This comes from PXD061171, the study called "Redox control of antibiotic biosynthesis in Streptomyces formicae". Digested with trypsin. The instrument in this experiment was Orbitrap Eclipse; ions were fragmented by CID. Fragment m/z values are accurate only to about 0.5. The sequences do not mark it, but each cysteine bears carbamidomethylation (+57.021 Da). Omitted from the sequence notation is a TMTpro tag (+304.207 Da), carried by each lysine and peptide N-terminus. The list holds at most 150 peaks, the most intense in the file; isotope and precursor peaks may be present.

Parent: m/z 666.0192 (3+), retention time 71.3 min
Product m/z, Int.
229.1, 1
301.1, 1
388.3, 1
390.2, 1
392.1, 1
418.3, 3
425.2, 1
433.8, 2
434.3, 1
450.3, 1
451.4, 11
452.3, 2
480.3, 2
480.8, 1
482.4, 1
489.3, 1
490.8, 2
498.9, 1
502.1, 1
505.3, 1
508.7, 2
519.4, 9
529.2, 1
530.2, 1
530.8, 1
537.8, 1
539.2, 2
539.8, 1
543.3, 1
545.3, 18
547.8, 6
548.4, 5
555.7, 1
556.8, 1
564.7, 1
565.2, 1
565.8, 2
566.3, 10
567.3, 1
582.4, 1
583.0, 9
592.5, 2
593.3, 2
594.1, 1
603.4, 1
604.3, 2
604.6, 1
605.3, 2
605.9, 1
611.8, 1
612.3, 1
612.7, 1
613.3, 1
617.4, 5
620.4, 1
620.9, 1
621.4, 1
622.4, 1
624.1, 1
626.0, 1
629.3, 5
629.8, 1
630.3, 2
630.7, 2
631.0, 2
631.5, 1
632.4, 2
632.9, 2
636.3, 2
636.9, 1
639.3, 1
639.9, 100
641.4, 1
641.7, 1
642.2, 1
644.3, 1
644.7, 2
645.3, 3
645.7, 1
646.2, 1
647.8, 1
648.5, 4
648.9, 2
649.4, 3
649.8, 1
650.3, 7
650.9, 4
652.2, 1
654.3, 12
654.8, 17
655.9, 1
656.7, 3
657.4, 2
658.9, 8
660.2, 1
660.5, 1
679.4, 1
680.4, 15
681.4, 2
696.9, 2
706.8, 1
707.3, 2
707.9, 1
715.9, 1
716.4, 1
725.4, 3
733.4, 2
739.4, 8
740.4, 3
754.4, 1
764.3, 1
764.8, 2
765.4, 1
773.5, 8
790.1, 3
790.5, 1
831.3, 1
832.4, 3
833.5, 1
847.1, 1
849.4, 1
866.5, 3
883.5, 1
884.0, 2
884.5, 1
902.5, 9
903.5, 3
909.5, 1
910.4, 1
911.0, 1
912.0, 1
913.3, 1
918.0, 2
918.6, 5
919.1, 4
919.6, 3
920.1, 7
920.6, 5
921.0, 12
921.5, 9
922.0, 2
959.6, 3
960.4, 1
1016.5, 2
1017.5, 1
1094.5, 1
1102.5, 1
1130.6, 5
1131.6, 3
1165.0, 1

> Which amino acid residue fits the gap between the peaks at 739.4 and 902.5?
Spacing 163.1 -> tyrosine (Y), residue mass 163.1.

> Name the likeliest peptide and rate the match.
* ISYAYGGNWNDK: 99%

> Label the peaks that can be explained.
418.3: b1
433.8: y4²⁺
451.4: y1
452.3: y1+i
519.4: y6²⁺
547.8: y7²⁺
566.3: y2
567.3: y2+i
629.3: y8²⁺
658.9: b9²⁺
680.4: y3
681.4: y3+i
739.4: b4
740.4: b4+i
773.5: b11²⁺
790.1: y11²⁺
866.5: y4
902.5: b5
903.5: b5+i
959.6: b6
960.4: b6+i
1016.5: b7
1017.5: b7+i
1130.6: b8
1131.6: b8+i

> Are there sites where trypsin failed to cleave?
None were missed.

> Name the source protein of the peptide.
Secreted protein (KY5_3471c, A0A291Q9W5), residues 222 to 233.

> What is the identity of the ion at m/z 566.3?
m/z 566.3, ion y2, the last 2 residues (DK), charge 1+.